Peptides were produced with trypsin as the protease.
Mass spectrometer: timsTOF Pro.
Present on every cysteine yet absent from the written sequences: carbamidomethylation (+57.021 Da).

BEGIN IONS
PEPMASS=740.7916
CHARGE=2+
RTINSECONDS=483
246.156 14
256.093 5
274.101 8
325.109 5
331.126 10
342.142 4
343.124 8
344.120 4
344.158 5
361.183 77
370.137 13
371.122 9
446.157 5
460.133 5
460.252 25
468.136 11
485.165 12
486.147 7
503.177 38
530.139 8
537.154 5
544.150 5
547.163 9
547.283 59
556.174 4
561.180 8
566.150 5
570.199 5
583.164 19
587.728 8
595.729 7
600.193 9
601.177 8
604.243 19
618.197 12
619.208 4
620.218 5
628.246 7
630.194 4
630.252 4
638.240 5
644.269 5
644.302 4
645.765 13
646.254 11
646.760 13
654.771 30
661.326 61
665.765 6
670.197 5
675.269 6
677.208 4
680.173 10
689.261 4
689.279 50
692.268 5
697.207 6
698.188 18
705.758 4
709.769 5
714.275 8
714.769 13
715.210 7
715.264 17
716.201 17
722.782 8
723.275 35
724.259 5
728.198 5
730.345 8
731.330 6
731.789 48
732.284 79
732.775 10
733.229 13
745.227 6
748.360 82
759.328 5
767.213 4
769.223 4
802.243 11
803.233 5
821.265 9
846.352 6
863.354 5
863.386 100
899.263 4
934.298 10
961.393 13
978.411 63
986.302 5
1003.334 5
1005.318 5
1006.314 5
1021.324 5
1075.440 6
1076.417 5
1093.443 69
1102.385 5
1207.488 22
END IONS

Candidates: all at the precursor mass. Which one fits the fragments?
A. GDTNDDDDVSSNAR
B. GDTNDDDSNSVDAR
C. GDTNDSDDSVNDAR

B, namely GDTNDDDSNSVDAR. Matches (b and y ions) = 12 for A, 18 for B and 10 for C.

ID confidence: 0.99
Marked peaks: 246.156 is y2+, 361.183 is y3+, 460.252 is y4+, 547.283 is y5+, 661.326 is y6+, 748.360 is y7+, 863.386 is y8+, 978.411 is y9+, 1093.443 is y10+, 1207.488 is y11+, 604.243 is y11++, 654.771 is y12++, 274.101 is b3+, 503.177 is b5+, 618.197 is b6+, 733.229 is b7+, 934.298 is b9+, 1021.324 is b10+, 344.158 is y3-NH3+, 644.302 is y6-NH3+, 730.345 is y7-H2O+, 731.330 is y7-NH3+, 846.352 is y8-NH3+, 961.393 is y9-NH3+, 1075.440 is y10-H2O+, 1076.417 is y10-NH3+, 595.729 is y11-NH3++, 645.765 is y12-H2O++, 646.254 is y12-NH3++, 256.093 is b3-H2O+, 370.137 is b4-H2O+, 371.122 is b4-NH3+, 485.165 is b5-H2O+, 486.147 is b5-NH3+, 600.193 is b6-H2O+, 601.177 is b6-NH3+, 715.210 is b7-H2O+, 716.201 is b7-NH3+, 802.243 is b8-H2O+, 803.233 is b8-NH3+, 1003.334 is b10-H2O+, 1102.385 is b11-H2O+, 731.789 is prec-H2O++, 732.284 is prec-NH3++, 331.126 is int(DTN), 460.133 is int(NDDD), 646.760 is y12-NH3++ isotope